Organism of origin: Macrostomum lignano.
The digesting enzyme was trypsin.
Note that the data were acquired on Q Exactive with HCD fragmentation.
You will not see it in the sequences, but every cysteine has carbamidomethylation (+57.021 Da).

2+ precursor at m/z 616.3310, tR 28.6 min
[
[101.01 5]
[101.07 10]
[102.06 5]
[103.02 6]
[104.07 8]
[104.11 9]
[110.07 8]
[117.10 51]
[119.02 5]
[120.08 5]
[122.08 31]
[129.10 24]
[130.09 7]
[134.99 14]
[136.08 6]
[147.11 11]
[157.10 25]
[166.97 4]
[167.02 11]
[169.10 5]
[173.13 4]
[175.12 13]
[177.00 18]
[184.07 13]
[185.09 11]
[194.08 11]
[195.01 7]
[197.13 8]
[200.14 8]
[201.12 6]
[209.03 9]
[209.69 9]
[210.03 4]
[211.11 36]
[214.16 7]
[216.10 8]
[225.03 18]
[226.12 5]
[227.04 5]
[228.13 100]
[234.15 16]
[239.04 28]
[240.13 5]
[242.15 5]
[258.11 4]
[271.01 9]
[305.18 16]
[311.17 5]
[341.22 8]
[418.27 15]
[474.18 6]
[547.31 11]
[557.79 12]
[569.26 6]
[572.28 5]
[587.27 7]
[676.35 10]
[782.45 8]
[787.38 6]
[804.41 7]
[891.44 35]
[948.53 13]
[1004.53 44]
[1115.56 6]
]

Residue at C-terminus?
K = lysine.

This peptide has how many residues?
The peptide has 11 residues.

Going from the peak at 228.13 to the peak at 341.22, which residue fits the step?
The difference is 113.09, which corresponds to leucine or isoleucine (L/I), residue mass 113.08.

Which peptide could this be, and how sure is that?
VQLSQEELASK, firm

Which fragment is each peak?
101.07  imm Q
102.06  imm E
129.10  y1-18
130.09  y1-17
147.11  y1
173.13  internal-LS-28
200.14  a2
201.12  internal-LS
211.11  b2-17
214.16  internal-QL-28
216.10  internal-SQ
228.13  b2
234.15  y2
242.15  internal-QL
258.11  internal-QE
305.18  y3
341.22  b3
418.27  y4
474.18  internal-SQEE
547.31  y5
557.79  y10-18^2
676.35  y6
787.38  y7-17
804.41  y7
891.44  y8
1004.53  y9
1115.56  y10-17